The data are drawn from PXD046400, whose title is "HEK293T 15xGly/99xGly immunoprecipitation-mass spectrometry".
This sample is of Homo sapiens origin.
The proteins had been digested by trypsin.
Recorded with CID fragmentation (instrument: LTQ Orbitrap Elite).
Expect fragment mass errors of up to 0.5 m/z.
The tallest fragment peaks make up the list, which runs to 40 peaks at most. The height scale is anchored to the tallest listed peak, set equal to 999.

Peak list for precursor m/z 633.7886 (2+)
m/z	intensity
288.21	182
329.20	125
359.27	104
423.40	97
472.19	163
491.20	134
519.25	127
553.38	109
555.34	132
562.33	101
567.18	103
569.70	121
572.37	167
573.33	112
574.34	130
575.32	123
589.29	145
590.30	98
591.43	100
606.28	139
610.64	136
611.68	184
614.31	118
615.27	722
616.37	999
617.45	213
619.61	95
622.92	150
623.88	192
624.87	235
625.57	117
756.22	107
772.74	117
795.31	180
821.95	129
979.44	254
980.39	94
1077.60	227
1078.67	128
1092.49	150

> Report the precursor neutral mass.
1265.563 Da; that is (m/z − 1.00728) times 2.

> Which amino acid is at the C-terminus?
Arginine, symbol R.

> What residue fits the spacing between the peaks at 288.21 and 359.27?
Gap 71.06: alanine (A), residue mass 71.04.

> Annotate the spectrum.
288.21 is y2 +LR, 359.27 is y3 +A, 1077.60 is y9, 795.31 is b6, 979.44 is b8 +LA, 1092.49 is b9 +L, 624.87 is prec-H2O^2, 980.39 is b8 13C, 1078.67 is y9 13C

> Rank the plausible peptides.
1. (ac)-M(ox)DDDLM(ox)LALR, probability 99%

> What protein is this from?
DNA-dependent metalloprotease SPRTN (SPRTN, Q9H040), residues 1 to 10.

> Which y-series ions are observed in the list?
y2, y3 and y9.